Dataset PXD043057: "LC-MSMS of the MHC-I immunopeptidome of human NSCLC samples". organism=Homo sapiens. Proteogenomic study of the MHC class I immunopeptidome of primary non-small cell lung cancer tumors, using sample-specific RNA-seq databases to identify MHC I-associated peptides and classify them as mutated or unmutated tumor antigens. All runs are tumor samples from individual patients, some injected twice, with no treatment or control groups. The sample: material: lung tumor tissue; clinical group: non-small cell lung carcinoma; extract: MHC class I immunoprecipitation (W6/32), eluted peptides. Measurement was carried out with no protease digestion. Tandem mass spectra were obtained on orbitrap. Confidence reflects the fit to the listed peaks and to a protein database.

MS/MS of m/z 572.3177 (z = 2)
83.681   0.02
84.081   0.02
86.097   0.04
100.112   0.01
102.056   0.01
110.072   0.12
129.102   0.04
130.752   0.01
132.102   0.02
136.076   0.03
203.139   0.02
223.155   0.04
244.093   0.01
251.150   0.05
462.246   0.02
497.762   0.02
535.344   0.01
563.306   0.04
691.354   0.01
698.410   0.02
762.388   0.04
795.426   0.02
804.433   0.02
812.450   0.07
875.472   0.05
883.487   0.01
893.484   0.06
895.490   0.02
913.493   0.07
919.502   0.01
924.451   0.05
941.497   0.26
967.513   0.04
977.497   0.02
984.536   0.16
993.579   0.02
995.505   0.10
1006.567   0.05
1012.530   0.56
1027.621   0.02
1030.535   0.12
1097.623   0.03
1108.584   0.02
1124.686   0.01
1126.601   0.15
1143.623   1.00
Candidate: HLRKYNEAL
Confidence: 0.99
PTMs: none; Theoretical neutral mass: 1142.6196 Da; Mass error: +1.1 ppm; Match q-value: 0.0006; Source protein: Interferon-induced helicase C domain-containing protein 1 (IFIH1, Q9BYX4); Protein positions: 603-611
Peak annotations:
83.681   0.02 "unassigned"
84.081   0.02 "K-17 immonium"
86.097   0.04 "L/I immonium"
100.112   0.01 "unassigned"
102.056   0.01 "E immonium"
110.072   0.12 "H immonium"
129.102   0.04 "unassigned"
130.752   0.01 "unassigned"
132.102   0.02 "y1"
136.076   0.03 "Y immonium"
203.139   0.02 "y2"
223.155   0.04 "a2"
244.093   0.01 "int(NE)"
251.150   0.05 "b2"
462.246   0.02 "b7-18^2"
497.762   0.02 "b8-18^2"
535.344   0.01 "b4"
563.306   0.04 "precursor-18^2"
691.354   0.01 "unassigned"
698.410   0.02 "b5"
762.388   0.04 "unassigned"
795.426   0.02 "b6-17"
804.433   0.02 "unassigned"
812.450   0.07 "b6"
875.472   0.05 "y7-18"
883.487   0.01 "unassigned"
893.484   0.06 "y7"
895.490   0.02 "unassigned"
913.493   0.07 "unassigned"
919.502   0.01 "unassigned"
924.451   0.05 "unassigned"
941.497   0.26 "b7"
967.513   0.04 "unassigned"
977.497   0.02 "unassigned"
984.536   0.16 "a8"
993.579   0.02 "unassigned"
995.505   0.10 "b8-17"
1006.567   0.05 "y8"
1012.530   0.56 "b8"
1027.621   0.02 "unassigned"
1030.535   0.12 "unassigned"
1097.623   0.03 "unassigned"
1108.584   0.02 "unassigned"
1124.686   0.01 "unassigned"
1126.601   0.15 "unassigned"
1143.623   1.00 "precursor"